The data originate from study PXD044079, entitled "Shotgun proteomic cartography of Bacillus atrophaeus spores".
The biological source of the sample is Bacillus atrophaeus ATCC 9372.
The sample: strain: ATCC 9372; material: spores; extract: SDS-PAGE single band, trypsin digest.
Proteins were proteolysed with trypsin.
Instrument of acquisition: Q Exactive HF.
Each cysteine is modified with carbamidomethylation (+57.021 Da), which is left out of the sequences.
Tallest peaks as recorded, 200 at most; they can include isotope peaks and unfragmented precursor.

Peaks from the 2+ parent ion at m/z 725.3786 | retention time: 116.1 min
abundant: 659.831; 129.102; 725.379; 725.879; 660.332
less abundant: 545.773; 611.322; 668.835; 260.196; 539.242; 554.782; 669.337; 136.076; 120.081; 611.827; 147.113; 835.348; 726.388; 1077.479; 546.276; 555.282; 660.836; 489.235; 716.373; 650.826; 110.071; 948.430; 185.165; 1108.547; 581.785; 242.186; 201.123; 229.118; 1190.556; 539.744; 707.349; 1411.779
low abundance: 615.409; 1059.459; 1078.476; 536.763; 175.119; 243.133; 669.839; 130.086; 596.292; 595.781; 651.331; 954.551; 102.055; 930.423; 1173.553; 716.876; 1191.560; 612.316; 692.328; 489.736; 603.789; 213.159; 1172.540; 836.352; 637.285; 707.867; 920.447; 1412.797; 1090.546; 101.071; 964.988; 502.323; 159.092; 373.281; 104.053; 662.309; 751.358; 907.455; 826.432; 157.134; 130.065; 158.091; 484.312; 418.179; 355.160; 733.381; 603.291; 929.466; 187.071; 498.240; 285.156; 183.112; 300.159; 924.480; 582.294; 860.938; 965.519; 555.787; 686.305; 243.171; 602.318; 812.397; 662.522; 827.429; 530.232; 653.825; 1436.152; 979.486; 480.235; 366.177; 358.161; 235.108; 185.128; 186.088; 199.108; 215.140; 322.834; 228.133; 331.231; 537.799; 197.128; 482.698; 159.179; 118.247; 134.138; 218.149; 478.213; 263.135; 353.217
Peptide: LDLPSGVDIEIKL with a calcium ion in place of two protons (+37.947 Da) (unlocalised) [90%]
Species: Bacillus atrophaeus
Precursor neutral mass: 1448.743 Da
Fragment ions: 102.055 immonium E, 201.123 a2, 215.140 int(IE-CO), 229.118 b2, 242.186 y2-H2O, 243.133 int(IE), 243.171 y2-NH3, 260.196 y2, 373.281 y3, 484.312 y4-H2O, 502.323 y4, 545.773 y10-H2O++, 546.276 y10-H2O++ 13C, 554.782 y10++, 555.282 y10++ 13C, 555.787 y10++ 13C2, 602.318 y11-H2O++, 611.322 y11++, 611.827 y11++ 13C, 615.409 y5, 650.826 b12-H2O++, 651.331 b12-H2O++ 13C, 659.831 b12++, 660.332 b12++ 13C, 660.836 b12++ 13C2, 668.835 y12++, 669.337 y12++ 13C, 669.839 y12++ 13C2, 716.373 precursor-H2O++, 716.876 precursor-H2O++ 13C, 725.379 precursor++, 725.879 precursor++ 13C, 751.358 y6-NH3, 835.348 b8, 836.352 b8 13C, 907.455 y8-NH3, 924.480 y8, 930.423 b9-H2O, 948.430 b9, 1059.459 b10-H2O, 1077.479 b10, 1078.476 b10 13C, 1090.546 y10-H2O, 1108.547 y10, 1172.540 b11-H2O, 1173.553 b11-H2O 13C, 1190.556 b11, 1191.560 b11 13C